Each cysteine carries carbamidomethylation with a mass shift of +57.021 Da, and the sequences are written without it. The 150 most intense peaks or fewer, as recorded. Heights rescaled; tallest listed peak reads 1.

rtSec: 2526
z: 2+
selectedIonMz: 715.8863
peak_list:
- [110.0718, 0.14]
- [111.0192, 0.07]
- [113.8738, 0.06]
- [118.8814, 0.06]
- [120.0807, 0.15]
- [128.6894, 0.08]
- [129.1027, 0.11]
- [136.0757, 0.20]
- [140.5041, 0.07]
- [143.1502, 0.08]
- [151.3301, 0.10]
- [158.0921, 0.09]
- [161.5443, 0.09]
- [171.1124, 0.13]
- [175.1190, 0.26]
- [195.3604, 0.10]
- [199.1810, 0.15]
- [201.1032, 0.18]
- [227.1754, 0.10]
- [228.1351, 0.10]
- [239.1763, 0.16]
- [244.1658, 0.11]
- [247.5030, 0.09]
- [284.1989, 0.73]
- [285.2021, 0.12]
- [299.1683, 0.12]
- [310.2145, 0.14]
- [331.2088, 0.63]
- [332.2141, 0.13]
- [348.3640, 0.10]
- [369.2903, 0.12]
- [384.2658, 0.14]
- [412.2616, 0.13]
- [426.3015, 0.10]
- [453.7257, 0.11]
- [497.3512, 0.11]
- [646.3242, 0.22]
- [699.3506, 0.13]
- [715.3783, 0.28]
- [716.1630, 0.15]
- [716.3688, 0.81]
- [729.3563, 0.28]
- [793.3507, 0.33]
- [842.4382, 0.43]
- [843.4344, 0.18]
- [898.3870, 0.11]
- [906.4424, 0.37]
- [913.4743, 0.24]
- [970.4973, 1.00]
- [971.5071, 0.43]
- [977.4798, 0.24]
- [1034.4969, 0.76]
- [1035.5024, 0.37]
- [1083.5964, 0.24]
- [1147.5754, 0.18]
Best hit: LGLLGALM(+15.99)AEDGVR (prob. 99%)
Modified residues: oxidation on M8
Mass error: -1.3 ppm
Intensity explained: 62%
Bond coverage: 9 of 13
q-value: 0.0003
Species: Homo sapiens
Observed mass: 1429.758 Da
Residues whose order the peaks leave open: L1-G2, A9-D11, G12-V13
Ions assigned: 970.4973 -> y10-CH4SO, 1034.4969 -> y10, 284.1989 -> b3, 331.2088 -> y3, 842.4382 -> y8-CH4SO, 971.5071 -> y10-CH4SO iso1, 1035.5024 -> y10 iso1, 906.4424 -> y8, 793.3507 -> y7, 729.3563 -> y7-CH4SO, 175.1190 -> y1, 913.4743 -> y9-CH4SO, 977.4798 -> y9, 646.3242 -> y6, 843.4344 -> y8-CH4SO iso1, 1147.5754 -> y11, 199.1810 -> internal LL-CO, 332.2141 -> y3 iso1, 171.1124 -> b2, 285.2021 -> b3 iso1, 453.7257 -> y8^2+, 227.1754 -> internal LL, 158.0921 -> y1-NH3

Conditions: Derived from Homo sapiens. Conditions of this sample: material: BCL6 immunocomplex gel band; extract: BCL6 immunoprecipitation, in-gel trypsin digest; treatment: bait: BCL6. Protein cleavage by trypsin. The mass spectrometer used was Orbitrap Fusion Lumos, with HCD as the fragmentation method.